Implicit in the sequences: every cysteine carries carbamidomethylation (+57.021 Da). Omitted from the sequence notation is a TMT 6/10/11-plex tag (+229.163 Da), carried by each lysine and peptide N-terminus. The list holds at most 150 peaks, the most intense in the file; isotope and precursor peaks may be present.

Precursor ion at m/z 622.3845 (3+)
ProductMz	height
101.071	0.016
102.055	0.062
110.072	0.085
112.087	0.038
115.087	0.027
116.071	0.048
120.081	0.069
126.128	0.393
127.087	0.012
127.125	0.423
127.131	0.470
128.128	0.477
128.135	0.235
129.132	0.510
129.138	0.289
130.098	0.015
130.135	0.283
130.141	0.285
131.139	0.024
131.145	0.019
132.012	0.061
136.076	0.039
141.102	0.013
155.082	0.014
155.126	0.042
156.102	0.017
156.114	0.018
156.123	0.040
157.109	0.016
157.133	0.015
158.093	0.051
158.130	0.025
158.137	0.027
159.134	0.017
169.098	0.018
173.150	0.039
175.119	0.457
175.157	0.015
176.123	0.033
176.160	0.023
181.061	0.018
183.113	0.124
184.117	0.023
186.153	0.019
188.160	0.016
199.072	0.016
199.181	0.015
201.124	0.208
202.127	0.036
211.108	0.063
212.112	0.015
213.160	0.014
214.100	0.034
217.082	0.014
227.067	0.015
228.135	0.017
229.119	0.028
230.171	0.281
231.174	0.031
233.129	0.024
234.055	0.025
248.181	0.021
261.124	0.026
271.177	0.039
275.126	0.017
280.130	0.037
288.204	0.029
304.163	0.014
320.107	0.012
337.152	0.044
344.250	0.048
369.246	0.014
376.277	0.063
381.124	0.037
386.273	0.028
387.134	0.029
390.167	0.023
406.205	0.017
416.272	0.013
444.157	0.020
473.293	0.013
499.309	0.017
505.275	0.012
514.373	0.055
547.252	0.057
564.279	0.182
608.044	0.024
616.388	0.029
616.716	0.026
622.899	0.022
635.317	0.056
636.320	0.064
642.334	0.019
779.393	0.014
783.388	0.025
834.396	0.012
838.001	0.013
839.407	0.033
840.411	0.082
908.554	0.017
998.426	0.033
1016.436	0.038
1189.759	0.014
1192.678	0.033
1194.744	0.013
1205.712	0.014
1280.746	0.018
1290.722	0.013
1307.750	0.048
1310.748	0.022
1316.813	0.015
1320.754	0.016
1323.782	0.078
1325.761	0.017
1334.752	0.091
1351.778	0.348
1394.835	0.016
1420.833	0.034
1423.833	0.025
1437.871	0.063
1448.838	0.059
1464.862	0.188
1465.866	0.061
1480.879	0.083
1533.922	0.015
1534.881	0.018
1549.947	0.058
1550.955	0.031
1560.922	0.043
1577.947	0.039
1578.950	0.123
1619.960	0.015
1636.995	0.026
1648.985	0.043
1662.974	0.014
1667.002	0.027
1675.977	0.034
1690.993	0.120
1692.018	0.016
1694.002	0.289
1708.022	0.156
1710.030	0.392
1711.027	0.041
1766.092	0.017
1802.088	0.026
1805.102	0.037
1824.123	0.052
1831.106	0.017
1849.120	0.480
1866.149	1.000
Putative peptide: RYQKSTELLIR (98%)
Theoretical neutral mass: 1864.1300 Da
Precursor error: +0.9 ppm
Matched intensity: 48%
Cleavages seen: 6 of 10
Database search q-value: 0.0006
Order not shown by the fragments: Q3-E7
Labelled peaks: 101.071 = Q immonium, 102.055 = E immonium, 112.087 = R-NH3 immonium, 126.128 = reporter ion, 127.125 = reporter ion, 127.131 = reporter ion, 128.128 = reporter ion, 128.135 = reporter ion, 129.132 = reporter ion, 129.138 = reporter ion, 130.135 = reporter ion, 130.141 = reporter ion, 131.139 = reporter ion, 131.145 = reporter ion, 136.076 = Y immonium, 157.109 = y1-H2O, 158.093 = y1-NH3, 175.119 = y1, 176.123 = y1 13C, 230.171 = whole tag, 231.174 = whole tag 13C, 271.177 = y2-NH3, 288.204 = y2, 386.273 = b1, 514.373 = y4, 616.388 = precursor-H2O+++, 1205.712 = b6-NH3, 1316.813 = y9, 1323.782 = a7, 1334.752 = b7-NH3, 1351.778 = b7, 1464.862 = b8, 1465.866 = b8 13C, 1549.947 = a9, 1550.955 = a9 13C, 1560.922 = b9-NH3, 1577.947 = b9

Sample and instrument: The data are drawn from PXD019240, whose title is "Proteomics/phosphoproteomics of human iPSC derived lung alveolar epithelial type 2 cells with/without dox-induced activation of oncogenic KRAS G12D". Source organism: Homo sapiens. Sample details: strain: iPSC line with NKX2-1 GFP and SFTPC tdTomato reporters; material: iPSC-derived alveolar epithelial type 2 cells; genotype: doxycycline-inducible KRAS G12D in AAVS1; extract: whole proteome; tmt mix: doxycycline vs vehicle. Proteins were cut into peptides with trypsin. The spectra were recorded on Q Exactive HF-X. Fragment peaks have been charge-reduced to 1+ wherever their charge could be determined.